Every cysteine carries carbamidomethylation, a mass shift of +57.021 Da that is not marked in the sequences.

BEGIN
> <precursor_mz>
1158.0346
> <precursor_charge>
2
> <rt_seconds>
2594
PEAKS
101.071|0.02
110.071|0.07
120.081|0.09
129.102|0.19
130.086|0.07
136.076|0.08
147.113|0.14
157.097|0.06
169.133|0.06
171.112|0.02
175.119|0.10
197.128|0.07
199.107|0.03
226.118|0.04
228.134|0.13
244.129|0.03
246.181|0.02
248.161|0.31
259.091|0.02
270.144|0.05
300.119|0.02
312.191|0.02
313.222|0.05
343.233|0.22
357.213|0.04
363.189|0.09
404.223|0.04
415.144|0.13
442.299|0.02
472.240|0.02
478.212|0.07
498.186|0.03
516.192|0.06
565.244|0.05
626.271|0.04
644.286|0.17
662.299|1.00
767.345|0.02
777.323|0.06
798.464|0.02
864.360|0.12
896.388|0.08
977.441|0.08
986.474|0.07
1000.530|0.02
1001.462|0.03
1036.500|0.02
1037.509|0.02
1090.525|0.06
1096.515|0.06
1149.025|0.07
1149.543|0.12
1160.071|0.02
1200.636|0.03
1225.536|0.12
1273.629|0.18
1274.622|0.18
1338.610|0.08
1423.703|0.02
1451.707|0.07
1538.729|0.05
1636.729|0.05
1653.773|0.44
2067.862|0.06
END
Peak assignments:
y1 +K 147.113
y2 +T 248.161
y3 +D 363.189
y4 +D 478.212
y5 +S 565.244
y6 +P 662.299
y7 +D 777.323
y8 +S 864.360
y9 +L 977.441
y10 +I 1090.525
b6 767.345
b7 +E 896.388
b9 +LS 1096.515
b10 +E 1225.536
b11 +I 1338.610
b12 +L 1451.707
b13 +S 1538.729
b14 +D 1653.773
y1-18 129.102
y1-17 130.086
y6-18 644.286
b14-17 1636.729
p-18^2 1149.025
internal-EE 259.091
internal-SDP 300.119
internal-DPSD 415.144
internal-PSDDT 516.192
Imm-F 120.081
Imm-Y 136.076
Peptide candidates:
1) RGYFNEELSEILSDPSDDTK, very strong, 99%
Elemental formula: C99H151N25O39
Precursor mass error: -2.4 ppm
Protein match: Desmoplakin (DSP, P15924)
Location: 2394-2413
Neutral mass: 2314.055 Da

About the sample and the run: The sample was obtained from Homo sapiens. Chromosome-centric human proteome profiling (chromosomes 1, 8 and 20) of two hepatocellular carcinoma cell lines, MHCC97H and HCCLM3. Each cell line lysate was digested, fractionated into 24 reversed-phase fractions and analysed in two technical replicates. Sample conditions: run type: fraction series; strain: HCCLM3; material: cells; health: hepatocellular carcinoma; method: Q Exactive, data-dependent LC-MS/MS. MS2 fragmentation method: HCD.